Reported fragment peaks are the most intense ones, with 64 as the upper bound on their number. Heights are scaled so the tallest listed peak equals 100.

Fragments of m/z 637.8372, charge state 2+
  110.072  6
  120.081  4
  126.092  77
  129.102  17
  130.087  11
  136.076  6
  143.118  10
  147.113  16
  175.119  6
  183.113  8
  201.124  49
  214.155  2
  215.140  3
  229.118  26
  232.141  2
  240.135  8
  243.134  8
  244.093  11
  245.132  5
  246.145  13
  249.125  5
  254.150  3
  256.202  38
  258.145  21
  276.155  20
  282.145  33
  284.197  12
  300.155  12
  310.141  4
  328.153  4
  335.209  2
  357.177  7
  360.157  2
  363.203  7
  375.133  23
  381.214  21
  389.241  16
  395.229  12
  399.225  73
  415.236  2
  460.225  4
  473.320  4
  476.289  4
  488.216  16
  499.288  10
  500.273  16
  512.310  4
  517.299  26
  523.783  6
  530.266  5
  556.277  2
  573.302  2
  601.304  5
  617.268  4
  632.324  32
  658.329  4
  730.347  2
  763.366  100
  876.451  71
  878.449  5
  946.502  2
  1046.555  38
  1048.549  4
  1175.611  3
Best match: VEK(ac)IMDQIEK - 99%
Formula: C55H95N13O19S
Monoisotopic mass: 1273.6588 Da
Intensity explained: 86%
Backbone bonds with an ion: 8 of 9
Protein match: Rab5 GDP/GTP exchange factor (RABGEF1, Q9UJ41)
Protein positions: 204-213
Species: Homo sapiens
Neutral mass: 1273.660 Da
Order not shown by the fragments: V1-E2
Fragment matches:
ion	m/z
Imm-K(ac)-NH3	126.092
y(1)-H2O	129.102
y(1)-NH3	130.087
Imm-K(ac)	143.118
y(1)	147.113
a(2)	201.124
int IE-CO	215.140
b(2)	229.118
int IE	243.134
int DQ	244.093
int IM	245.132
int K(ac)I-CO	256.202
y(2)-H2O	258.145
y(2)	276.155
int EK(ac)-H2O	282.145
int K(ac)I	284.197
int EK(ac)	300.155
int DQI	357.177
int IMD	360.157
int MDQ	375.133
b(3)-H2O	381.214
y(3)	389.241
b(3)	399.225
int K(ac)IM	415.236
int IMDQ	488.216
y(4)-H2O	499.288
y(4)-NH3	500.273
b(4)	512.310
y(4)	517.299
y(8)++	523.783
int K(ac)IMD	530.266
b(9)-NH3++	556.277
y(5)	632.324
y(6)	763.366
y(7)	876.451
y(8)	1046.555

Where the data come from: The material is from Homo sapiens. Protease used: trypsin. Fragmentation was done with HCD.